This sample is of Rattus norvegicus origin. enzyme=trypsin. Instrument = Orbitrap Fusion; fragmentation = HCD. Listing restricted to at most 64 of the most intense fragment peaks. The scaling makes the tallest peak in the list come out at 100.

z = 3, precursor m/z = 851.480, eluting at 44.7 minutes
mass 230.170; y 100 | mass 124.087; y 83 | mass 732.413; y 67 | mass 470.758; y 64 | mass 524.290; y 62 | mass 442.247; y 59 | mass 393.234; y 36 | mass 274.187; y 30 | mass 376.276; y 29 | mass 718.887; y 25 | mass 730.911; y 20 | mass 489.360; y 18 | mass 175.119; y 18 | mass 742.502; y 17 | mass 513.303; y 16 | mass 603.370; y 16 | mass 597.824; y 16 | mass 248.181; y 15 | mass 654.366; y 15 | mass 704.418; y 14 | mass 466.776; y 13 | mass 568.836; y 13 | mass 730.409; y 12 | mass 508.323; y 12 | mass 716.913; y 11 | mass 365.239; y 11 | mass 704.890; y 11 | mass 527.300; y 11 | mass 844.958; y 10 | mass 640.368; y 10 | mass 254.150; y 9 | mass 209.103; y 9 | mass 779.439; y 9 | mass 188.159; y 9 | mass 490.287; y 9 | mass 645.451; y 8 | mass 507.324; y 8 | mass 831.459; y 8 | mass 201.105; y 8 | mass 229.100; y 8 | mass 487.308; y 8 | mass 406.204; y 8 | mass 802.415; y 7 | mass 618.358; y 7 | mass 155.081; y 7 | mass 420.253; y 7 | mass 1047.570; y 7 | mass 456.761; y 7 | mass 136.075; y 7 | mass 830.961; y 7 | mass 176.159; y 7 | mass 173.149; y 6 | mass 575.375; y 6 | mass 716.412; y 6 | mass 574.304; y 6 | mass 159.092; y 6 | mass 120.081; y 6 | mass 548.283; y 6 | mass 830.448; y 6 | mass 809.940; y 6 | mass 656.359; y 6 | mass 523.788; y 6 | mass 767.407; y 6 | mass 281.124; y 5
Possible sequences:
* (+229.16)-TEK(+229.16)DDFIELC(+57.02)TPGVIK(+229.16) (0.99)
Formula: C106[13C]12H193N22[15N]3O34S
Matched intensity: 36%
Cleavages seen: 9 of 15
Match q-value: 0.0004
Precursor neutral mass: 2551.418 Da
Matched peaks: immonium F 120.081, cleaved tag 230.170, internal PGV 254.150, y1 376.276, b2-H2O 442.247, b4(2+) 466.776, y2 489.360, b5(2+) 524.290, b6(2+) 597.824, y4 645.451, b7(2+) 654.366, b8(2+) 718.887, y5 742.502, b5 1047.570